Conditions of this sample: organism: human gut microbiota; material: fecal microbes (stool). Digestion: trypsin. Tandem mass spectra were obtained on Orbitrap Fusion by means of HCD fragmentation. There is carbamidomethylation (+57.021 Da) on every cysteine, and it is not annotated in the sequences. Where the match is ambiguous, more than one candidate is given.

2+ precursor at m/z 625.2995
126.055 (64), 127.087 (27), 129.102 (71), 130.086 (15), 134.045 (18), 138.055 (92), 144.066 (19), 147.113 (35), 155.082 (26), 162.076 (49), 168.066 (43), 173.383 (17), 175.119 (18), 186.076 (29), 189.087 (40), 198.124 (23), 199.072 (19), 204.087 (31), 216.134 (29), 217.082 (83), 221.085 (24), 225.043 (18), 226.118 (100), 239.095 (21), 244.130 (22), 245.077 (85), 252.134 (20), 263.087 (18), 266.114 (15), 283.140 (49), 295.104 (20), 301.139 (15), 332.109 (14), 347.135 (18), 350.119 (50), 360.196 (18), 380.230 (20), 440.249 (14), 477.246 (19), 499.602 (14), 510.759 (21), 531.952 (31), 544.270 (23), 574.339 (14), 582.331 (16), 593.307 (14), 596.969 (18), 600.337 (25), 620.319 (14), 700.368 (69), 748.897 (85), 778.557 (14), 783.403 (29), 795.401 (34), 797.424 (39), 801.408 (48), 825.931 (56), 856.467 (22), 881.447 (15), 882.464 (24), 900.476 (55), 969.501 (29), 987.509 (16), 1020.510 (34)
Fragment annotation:
y1 +D	134.045
y2 +E	263.087
y3 +S	350.119
b2 +SK	216.134
b6	600.337
b9 +GGS	801.408
b10 +V	900.476
b11 +S	987.509
y2-18	245.077
y3-18	332.109
b2-18	198.124
b4-18	440.249
b9-18	783.403
b10-18	882.464
b11-18	969.501
internal GSV-18	226.118
internal GSV	244.130
Sequence: SKIEAAGGSVSED
Assignment confidence: 0.99
Mods: none; Calculated mass: 1248.5834 Da; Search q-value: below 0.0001; Precursor neutral mass: 1248.584 Da; Order not shown by the fragments: S1-K2, I3-A6, G7-S9